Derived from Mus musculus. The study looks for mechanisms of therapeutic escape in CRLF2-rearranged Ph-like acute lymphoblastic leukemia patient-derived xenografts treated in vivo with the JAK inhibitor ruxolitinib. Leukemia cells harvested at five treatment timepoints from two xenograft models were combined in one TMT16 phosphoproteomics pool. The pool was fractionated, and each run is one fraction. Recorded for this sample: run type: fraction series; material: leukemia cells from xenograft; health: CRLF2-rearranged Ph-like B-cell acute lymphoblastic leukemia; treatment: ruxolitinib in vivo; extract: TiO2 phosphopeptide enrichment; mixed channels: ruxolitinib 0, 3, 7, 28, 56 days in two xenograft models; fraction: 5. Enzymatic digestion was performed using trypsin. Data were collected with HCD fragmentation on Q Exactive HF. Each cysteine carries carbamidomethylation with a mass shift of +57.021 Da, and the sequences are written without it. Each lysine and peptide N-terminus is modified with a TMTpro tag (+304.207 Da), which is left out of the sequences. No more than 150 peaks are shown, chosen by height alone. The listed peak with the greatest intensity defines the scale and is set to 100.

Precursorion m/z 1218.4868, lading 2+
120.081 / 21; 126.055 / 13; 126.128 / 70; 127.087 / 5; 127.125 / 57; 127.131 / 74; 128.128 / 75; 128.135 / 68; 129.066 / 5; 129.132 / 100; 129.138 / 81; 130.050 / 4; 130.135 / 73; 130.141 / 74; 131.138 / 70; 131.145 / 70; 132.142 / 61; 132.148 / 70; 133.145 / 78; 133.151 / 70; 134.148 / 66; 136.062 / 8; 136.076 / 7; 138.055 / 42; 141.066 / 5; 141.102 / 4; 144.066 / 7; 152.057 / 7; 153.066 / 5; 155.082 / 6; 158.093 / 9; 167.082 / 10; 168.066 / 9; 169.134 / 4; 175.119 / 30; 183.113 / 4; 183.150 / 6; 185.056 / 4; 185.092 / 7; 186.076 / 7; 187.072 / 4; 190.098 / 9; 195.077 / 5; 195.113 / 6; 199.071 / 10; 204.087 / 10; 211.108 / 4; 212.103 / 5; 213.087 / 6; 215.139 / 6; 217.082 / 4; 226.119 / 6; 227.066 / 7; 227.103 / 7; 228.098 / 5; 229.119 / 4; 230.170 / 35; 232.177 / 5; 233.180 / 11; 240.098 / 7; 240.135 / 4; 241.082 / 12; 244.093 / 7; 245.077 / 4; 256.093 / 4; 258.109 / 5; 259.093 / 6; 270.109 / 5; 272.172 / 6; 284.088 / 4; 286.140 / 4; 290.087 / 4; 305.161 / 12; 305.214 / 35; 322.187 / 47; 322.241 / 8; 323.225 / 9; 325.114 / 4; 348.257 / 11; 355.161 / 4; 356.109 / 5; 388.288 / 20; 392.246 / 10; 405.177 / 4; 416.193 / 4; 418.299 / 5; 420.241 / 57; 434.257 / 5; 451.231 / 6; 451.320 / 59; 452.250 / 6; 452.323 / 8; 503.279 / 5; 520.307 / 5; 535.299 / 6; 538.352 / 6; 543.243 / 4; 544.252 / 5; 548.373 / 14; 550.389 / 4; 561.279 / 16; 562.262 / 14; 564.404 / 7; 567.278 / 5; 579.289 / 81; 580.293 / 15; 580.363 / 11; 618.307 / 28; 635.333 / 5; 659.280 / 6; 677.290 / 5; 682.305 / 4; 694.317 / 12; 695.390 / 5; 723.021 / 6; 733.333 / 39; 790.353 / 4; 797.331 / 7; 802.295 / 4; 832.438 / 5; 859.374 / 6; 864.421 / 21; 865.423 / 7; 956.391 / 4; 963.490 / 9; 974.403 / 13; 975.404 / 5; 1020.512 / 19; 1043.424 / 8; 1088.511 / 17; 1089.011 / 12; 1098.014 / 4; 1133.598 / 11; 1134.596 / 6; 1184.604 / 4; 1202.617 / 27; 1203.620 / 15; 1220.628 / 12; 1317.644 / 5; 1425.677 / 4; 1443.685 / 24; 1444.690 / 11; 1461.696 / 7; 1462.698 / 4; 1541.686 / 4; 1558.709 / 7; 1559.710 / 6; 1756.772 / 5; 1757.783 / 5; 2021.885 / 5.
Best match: DM[+15.9949]DDGS[+79.9663]DS[+79.9663]LGVGLDQEFR - firm
Modified residues: oxidation on M2, phosphorylation on S6 and phosphorylation on S8; Chemical formula: C87[13C]7H149N23[15N]2O44P2S; Theoretical neutral mass: 2434.9562 Da; Mass error: +1.2 ppm; Backbone bonds with an ion: 13 of 17; Protein's organism: Mus musculus; Precursor neutral mass: 2434.959 Da; Order taken from the database: G5-S8, G12-L13
Ions assigned:
- 120.081: imm. F
- 126.128: tag reporter
- 127.125: tag reporter
- 127.131: tag reporter
- 128.128: tag reporter
- 128.135: tag reporter
- 129.132: tag reporter
- 129.138: tag reporter
- 130.135: tag reporter
- 130.141: tag reporter
- 131.138: tag reporter
- 131.145: tag reporter
- 132.142: tag reporter
- 132.148: tag reporter
- 133.145: tag reporter
- 133.151: tag reporter
- 134.148: tag reporter
- 158.093: y1-NH3
- 175.119: y1
- 286.140: int GLD
- 305.161: y2-NH3
- 305.214: cleaved tag
- 322.187: y2
- 392.246: a1
- 405.177: int QEF
- 420.241: b1
- 451.231: y3
- 503.279: b2-CH4SO
- 561.279: y4-H2O
- 562.262: y4-NH3
- 567.278: b2
- 579.289: y4
- 580.293: y4 M+1
- 618.307: b3-CH4SO
- 677.290: y5-NH3
- 682.305: b3
- 694.317: y5
- 733.333: b4-CH4SO
- 790.353: b5-CH4SO
- 797.331: b4
- 864.421: y7
- 865.423: y7 M+1
- 963.490: y8
- 1020.512: y9
- 1133.598: y10
- 1134.596: y10 M+1
- 1202.617: y11-H3PO4
- 1203.620: y11-H3PO4 M+1
- 1317.644: y12-H3PO4